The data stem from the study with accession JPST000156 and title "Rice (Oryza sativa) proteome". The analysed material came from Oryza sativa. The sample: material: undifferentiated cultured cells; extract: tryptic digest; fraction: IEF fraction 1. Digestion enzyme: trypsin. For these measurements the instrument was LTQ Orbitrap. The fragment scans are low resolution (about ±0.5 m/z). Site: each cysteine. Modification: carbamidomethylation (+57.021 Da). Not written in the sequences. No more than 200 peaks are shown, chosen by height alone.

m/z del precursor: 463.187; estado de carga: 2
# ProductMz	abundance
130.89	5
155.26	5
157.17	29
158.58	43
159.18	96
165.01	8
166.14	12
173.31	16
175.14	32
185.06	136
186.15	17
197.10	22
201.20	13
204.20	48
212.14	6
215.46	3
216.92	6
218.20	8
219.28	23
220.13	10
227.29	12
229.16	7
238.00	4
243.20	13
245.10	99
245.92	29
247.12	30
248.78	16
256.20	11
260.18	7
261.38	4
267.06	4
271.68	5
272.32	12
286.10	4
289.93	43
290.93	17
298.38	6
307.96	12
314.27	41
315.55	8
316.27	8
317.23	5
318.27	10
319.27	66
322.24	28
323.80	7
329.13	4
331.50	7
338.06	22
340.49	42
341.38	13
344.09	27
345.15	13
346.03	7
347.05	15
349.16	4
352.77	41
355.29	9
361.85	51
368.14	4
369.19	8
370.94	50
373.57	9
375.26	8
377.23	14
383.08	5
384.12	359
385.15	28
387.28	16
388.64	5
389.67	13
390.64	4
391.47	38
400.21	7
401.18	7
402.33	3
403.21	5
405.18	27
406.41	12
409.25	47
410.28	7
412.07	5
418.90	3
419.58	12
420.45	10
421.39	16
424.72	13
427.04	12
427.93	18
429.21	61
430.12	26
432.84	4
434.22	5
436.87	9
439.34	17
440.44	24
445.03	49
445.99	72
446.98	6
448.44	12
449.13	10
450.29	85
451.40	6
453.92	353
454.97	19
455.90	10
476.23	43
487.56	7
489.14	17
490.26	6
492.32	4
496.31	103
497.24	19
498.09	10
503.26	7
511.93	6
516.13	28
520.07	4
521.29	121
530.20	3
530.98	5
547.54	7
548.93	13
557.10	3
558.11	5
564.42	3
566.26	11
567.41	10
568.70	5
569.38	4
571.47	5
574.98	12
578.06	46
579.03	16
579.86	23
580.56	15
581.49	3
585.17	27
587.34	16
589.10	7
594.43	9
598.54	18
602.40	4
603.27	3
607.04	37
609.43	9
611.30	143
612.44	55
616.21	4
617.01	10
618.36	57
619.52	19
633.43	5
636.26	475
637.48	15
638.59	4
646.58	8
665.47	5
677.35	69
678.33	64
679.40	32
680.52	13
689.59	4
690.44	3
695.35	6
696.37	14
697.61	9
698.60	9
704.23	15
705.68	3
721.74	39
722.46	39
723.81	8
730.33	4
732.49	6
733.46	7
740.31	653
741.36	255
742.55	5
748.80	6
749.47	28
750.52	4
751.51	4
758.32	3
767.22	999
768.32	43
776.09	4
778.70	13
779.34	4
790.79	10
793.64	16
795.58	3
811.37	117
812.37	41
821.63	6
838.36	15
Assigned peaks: [(204.20, "y2+ +GK"), (319.27, "y3+ +D"), (450.29, "y4+ +M"), (521.29, "y5+ +A"), (636.26, "y6+ +D"), (767.22, "y7+ +M"), (384.12, "y7++"), (159.18, "b2+ +SA"), (405.18, "b4+ +MD"), (476.23, "b5+ +A"), (618.36, "y6-H2O+"), (453.92, "parent-H2O++"), (451.40, "y4+ isotope"), (619.52, "y6-H2O+ isotope"), (768.32, "y7+ isotope")]
Suggested sequence: SAMDAMDGK, probability 99%
PTMs: none | Calculated mass: 924.3681 Da | Explained intensity: 41% | Backbone bonds with an ion: 6 of 8